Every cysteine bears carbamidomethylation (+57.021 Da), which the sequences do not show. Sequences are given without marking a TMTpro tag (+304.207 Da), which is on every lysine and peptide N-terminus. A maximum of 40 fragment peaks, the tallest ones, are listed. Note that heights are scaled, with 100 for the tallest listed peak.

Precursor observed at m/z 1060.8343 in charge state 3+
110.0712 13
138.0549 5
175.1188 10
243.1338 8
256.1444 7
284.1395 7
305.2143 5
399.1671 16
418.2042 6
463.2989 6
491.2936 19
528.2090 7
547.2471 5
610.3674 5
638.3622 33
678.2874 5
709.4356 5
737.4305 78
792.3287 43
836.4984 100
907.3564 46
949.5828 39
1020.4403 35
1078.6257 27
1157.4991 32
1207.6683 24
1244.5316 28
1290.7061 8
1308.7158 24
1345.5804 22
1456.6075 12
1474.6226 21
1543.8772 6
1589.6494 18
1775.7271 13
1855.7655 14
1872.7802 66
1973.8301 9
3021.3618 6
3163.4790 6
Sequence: WFVVLEETPWDETSHIDNMENER (prob. 0.99)
PTMs: only the fixed ones
Calculated mass: 3179.4831 Da
Precursor mass error: -0.6 ppm
Matched intensity: 97%
Bonds covered: 21 of 22
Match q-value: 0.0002
Neutral mass: 3179.481 Da
Order taken from the database: N21-E22
Fragment annotation:
b4+	836.4984
b3+	737.4305
y15+	1872.7802
y7+	907.3564
y6+	792.3287
b5+	949.5828
y8+	1020.4403
b2+	638.3622
y9+	1157.4991
y10+	1244.5316
b6+	1078.6257
b7+	1207.6683
b8+	1308.7158
y11+	1345.5804
y12+	1474.6226
b1+	491.2936
y13+	1589.6494
int PWD	399.1671
y15-NH3+	1855.7655
y14+	1775.7271
imm. H	110.0712
y12-H2O+	1456.6075
y1+	175.1188
y16+	1973.8301
b8-H2O+	1290.7061
int LE	243.1338
int PWDE	528.2090
int PW-CO	256.1444
int PW	284.1395
a1+	463.2989
y3+	418.2042
y5+	678.2874
y4+	547.2471
a3+	709.4356
intact tag	305.2143
a2+	610.3674

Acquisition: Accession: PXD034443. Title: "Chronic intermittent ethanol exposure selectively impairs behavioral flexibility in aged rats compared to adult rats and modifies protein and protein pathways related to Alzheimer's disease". Species: Rattus norvegicus. The proteins were cleaved with trypsin. Measured on Q Exactive HF.